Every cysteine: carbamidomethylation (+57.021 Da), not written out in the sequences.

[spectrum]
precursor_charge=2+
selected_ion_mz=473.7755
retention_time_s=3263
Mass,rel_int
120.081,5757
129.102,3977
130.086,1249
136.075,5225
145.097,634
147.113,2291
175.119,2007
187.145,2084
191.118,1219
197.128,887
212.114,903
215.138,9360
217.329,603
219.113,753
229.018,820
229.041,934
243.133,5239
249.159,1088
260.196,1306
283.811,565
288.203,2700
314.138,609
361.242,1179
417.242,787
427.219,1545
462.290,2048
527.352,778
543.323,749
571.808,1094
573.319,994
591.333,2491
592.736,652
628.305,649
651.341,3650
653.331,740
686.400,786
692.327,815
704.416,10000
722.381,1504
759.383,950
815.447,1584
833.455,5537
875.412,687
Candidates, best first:
- LELETTLK: 99%
Formula: C42H75N9O15 | Theoretical neutral mass: 945.5383 Da | Precursor error: -1.9 ppm | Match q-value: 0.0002 | Protein match: A-kinase anchor protein 9 (AKAP9, Q99996) | Location: 3173-3180 | Stretches of unproven order: none
Fragment assignments:
129.10  y1-H2O
130.09  y1-NH3
147.11  y1
215.14  a2
243.13  b2
260.20  y2
361.24  y3
462.29  y4
573.32  y5-H2O
591.33  y5
686.40  y6-H2O
704.42  y6
815.45  y7-H2O
833.46  y7

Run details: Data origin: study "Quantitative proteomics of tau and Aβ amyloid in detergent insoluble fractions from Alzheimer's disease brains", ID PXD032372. The biological source of the sample is Homo sapiens. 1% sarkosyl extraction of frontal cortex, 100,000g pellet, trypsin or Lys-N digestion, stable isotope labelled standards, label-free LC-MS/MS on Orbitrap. Experimental condition: material: frontal cortex; clinical group: Alzheimer's disease. Proteolytic enzyme: trypsin. Measured on Orbitrap Eclipse (HCD).